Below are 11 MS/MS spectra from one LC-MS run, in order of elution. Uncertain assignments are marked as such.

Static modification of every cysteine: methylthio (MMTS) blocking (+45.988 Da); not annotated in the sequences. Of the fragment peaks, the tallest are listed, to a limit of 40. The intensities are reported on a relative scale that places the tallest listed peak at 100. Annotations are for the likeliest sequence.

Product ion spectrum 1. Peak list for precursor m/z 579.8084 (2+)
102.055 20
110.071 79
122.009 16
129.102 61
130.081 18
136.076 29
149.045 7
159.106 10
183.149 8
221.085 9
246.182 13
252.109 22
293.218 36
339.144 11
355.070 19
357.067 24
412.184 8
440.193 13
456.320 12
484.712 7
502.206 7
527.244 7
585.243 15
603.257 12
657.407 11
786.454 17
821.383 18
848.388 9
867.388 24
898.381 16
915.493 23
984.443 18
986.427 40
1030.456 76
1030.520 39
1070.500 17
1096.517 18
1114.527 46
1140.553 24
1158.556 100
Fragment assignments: 102.055 Imm-E | 657.407 y6 | 786.454 y7 | 915.493 y8 | 1030.520 y9
Assignment: KN[+0.9840]EEGVIVNR (prob. 90%)
Error: -1.6 ppm | Backbone bonds with an ion: 4 of 9

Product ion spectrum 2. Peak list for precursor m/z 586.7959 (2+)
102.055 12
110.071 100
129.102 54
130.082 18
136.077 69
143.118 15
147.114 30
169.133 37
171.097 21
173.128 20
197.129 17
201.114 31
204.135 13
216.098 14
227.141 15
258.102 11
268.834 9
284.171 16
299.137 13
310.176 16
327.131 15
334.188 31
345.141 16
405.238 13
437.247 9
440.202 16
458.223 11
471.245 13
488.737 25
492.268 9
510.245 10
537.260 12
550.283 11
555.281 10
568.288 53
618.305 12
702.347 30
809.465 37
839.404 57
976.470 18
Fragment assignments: 110.071 Imm-H | 129.102 y1-H2O | 136.077 Imm-Y | 147.114 y1 | 169.133 a2 | 197.129 b2 | 310.176 y2 | 334.188 b3 | 471.245 b4 | 488.737 y8++ | 537.260 y5-H2O | 555.281 y5 | 618.305 b5 | 702.347 y6 | 839.404 y7 | 976.470 y8
Assignment: [+26.0157]-VAHHFGTSYK (prob. 80%)

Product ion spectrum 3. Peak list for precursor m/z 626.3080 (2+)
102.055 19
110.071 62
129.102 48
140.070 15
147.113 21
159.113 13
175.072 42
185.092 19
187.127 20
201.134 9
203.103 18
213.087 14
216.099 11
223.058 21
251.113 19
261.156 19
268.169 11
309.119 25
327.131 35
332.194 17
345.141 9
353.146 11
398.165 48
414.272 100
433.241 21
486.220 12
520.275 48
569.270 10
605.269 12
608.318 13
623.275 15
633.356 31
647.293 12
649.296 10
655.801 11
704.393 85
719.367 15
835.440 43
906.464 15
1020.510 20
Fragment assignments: 102.055 a1 | 129.102 y1-H2O | 147.113 y1 | 203.103 a2 | 213.087 b2-H2O | 216.099 int(TN) | 261.156 y2 | 327.131 b3-H2O | 332.194 y3 | 345.141 b3 | 398.165 b4-H2O | 433.241 y4 | 520.275 y5 | 633.356 y6 | 704.393 y7 | 835.440 y8 | 906.464 y9 | 1020.510 y10
Assignment: ETNAMALSTANK selected as M+1 (prob. 99%)
Backbone bonds with an ion: 10 of 11

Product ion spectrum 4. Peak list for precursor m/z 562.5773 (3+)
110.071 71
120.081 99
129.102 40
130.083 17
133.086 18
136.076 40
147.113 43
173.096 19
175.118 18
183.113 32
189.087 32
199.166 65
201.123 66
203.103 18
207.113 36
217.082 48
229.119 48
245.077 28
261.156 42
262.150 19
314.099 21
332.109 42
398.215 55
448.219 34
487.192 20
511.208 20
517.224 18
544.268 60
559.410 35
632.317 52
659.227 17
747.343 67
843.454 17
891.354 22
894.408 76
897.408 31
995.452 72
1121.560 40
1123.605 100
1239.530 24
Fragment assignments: 110.071 Imm-H | 120.081 Imm-F | 129.102 y1-H2O | 136.076 Imm-Y | 147.113 y1 | 189.087 int(DT-CO) | 201.123 a2 | 217.082 int(DT) | 229.119 b2 | 245.077 int(DE) | 261.156 y2 | 314.099 int(DTD-H2O) | 332.109 int(DTD) | 398.215 y3 | 487.192 int(DAYH) | 632.317 y5 | 747.343 y6 | 894.408 y7 | 995.452 y8 | 1239.530 y10
Assignment: LDTDDETFDAYHNK selected as M+2 (prob. 99%)
Backbone bonds with an ion: 9 of 13

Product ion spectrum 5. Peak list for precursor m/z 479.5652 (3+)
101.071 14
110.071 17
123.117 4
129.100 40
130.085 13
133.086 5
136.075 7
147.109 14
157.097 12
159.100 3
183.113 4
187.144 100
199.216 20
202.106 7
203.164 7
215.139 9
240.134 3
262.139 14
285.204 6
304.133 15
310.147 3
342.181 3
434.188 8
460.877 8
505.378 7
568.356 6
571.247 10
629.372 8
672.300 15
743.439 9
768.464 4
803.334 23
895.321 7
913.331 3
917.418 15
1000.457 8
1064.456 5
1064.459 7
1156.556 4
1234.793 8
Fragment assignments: 110.071 Imm-H | 130.085 y1-NH3 | 157.097 int(GV) | 187.144 a2 | 215.139 b2 | 262.139 y2 | 304.133 int(GVM[+15.9949]) | 434.188 y4 | 571.247 y5 | 672.300 y6 | 803.334 y7
Assignment: TIGVM[+15.9949]IMTHGDDK selected as M+3 (prob. 98%)
Backbone bonds with an ion: 6 of 12

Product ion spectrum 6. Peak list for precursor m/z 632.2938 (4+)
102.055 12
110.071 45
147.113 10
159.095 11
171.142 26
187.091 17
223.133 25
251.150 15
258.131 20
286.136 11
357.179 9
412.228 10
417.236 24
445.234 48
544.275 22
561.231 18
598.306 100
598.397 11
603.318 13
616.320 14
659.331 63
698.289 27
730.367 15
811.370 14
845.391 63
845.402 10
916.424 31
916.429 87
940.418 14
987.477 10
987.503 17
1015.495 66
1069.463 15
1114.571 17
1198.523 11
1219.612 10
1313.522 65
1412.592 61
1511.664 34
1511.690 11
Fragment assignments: 102.055 Imm-E | 110.071 Imm-H | 147.113 y1 | 251.150 b2 | 357.179 b7-NH3++ | 412.228 y3 | 417.236 a4 | 445.234 b4 | 561.231 y4 | 598.306 b12-H2O++ | 659.331 b6 | 698.289 y5 | 730.367 b7 | 811.370 y6 | 845.391 b8 | 916.429 b9 | 940.418 y7 | 987.503 a10 | 1015.495 b10 | 1069.463 y8 | 1114.571 b11 | 1313.522 y10 | 1412.592 y11 | 1511.664 y12
Assignment: HLGHVN[+0.9840]ADAVVVDEEELHCHQK (prob. 98%)
Error: +1.3 ppm | Backbone bonds with an ion: 16 of 21

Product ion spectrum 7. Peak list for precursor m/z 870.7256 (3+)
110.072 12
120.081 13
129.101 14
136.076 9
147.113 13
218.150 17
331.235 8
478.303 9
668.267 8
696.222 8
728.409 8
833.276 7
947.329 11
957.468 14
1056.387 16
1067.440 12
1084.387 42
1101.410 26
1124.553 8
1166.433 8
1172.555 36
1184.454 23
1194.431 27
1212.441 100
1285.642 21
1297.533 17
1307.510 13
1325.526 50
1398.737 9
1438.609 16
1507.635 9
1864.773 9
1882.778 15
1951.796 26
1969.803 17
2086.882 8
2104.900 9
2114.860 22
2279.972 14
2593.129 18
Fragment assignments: 110.072 Imm-H | 120.081 Imm-F | 129.101 y1-H2O | 136.076 Imm-Y | 147.113 y1 | 218.150 y2 | 331.235 y3 | 478.303 y4 | 696.222 b7 | 833.276 b8 | 947.329 b9 | 957.468 y8 | 1056.387 a10 | 1084.387 b10 | 1172.555 y10 | 1184.454 a11 | 1194.431 b11-H2O | 1212.441 b11 | 1285.642 y11 | 1297.533 a12 | 1307.510 b12-H2O | 1325.526 b12 | 1398.737 y12 | 1438.609 b13 | 1507.635 b14-H2O | 1864.773 b17-H2O | 1882.778 b17 | 1951.796 b18-H2O | 1969.803 b18 | 2114.860 b19-H2O
Assignment: SN[-17.0265]GSDDHHNHQLLSQNDSYFLAK (prob. 60%); else SNGSDDHHN[-17.0265]HQLLSQNDSYFLAK (prob. 5%)

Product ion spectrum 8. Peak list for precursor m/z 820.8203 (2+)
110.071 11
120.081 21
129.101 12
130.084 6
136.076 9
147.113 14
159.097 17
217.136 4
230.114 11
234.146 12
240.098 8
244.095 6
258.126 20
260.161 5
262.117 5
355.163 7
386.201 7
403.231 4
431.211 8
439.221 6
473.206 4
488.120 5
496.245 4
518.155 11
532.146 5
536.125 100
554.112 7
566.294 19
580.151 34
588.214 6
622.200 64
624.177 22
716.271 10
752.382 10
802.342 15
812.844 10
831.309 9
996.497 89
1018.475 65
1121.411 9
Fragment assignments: 120.081 Imm-F | 129.101 y1-H2O | 136.076 Imm-Y | 147.113 y1 | 230.114 a2 | 240.098 b2-H2O | 439.221 y3 | 588.214 y4 | 716.271 y5 | 831.309 y6
Assignment: QEFNTGMDQCYEK selected as M+2 (prob. 90%)
Backbone bonds with an ion: 5 of 12

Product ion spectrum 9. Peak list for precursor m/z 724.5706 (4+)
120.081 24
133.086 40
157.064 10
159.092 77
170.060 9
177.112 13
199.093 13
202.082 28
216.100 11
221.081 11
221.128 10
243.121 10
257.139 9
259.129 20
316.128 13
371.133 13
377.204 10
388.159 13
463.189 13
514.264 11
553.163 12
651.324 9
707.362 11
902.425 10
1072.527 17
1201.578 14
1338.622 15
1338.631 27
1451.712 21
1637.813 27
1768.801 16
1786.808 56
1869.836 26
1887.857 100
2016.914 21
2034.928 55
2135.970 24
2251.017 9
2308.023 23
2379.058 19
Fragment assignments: 120.081 Imm-F | 159.092 Imm-W | 202.082 b2 | 259.129 y2-NH3 | 316.128 int(WE) | 371.133 b3-NH3 | 377.204 y3 | 388.159 b3 | 514.264 y4 | 651.324 y5 | 902.425 y7 | 1072.527 y9 | 1201.578 y10 | 1338.631 y11 | 1451.712 y12 | 1637.813 y14 | 1768.801 y15-H2O | 1786.808 y15 | 1869.836 y16-H2O | 1887.857 y16 | 2016.914 y17-H2O | 2034.928 y17 | 2135.970 y18 | 2251.017 y19 | 2308.023 y20 | 2379.058 y21
Assignment: SNWEAGN[+0.9840]TFTCSVLHEGLHNHHTEK (prob. 75%); else SNWEAGNTFTCSVLHEGLHNHHTEK selected as M+1 (prob. 15%)

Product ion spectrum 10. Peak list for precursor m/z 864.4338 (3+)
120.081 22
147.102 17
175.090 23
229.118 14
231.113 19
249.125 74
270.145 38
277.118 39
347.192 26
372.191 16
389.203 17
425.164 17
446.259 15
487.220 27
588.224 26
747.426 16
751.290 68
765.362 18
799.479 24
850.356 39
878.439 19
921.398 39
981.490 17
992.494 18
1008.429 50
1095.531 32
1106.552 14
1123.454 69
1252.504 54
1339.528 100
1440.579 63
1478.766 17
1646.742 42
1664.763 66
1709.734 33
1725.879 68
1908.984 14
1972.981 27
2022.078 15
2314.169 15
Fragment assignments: 120.081 Imm-F | 249.125 a2 | 277.118 b2 | 347.192 y3 | 372.191 b3-H2O | 446.259 y4 | 487.220 b4-H2O | 747.426 y7 | 981.490 y9 | 1095.531 y10 | 1478.766 y14 | 1908.984 y19-CH4SO | 1972.981 y19 | 2314.169 y22
Assignment: EFLDISGNHVGVNINSM[+15.9949]TSLVAEK selected as M+1 (prob. 90%)
Backbone bonds with an ion: 8 of 23

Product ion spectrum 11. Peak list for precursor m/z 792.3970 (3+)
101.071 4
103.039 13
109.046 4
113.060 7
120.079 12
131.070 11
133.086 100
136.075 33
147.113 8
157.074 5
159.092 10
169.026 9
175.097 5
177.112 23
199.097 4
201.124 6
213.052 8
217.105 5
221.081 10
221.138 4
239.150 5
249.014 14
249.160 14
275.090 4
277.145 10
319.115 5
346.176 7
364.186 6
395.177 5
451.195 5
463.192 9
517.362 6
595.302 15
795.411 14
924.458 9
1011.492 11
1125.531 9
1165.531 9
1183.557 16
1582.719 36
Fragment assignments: 136.075 Imm-Y | 147.113 y1 | 249.160 a2 | 346.176 b3-H2O | 364.186 b3 | 395.177 y3 | 595.302 y5 | 795.411 y7 | 924.458 y8 | 1011.492 y9 | 1125.531 y10 | 1165.531 y11-NH3
Assignment: LYSIASSALGDLGNSETVSLCVK selected as M+2 (prob. 90%)
Backbone bonds with an ion: 8 of 22

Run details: Origin (species): Arabidopsis thaliana. Sample conditions: extract: anti-GFP immunoprecipitation. The protease here was trypsin. Tandem mass spectra were obtained on Orbitrap Exploris 480.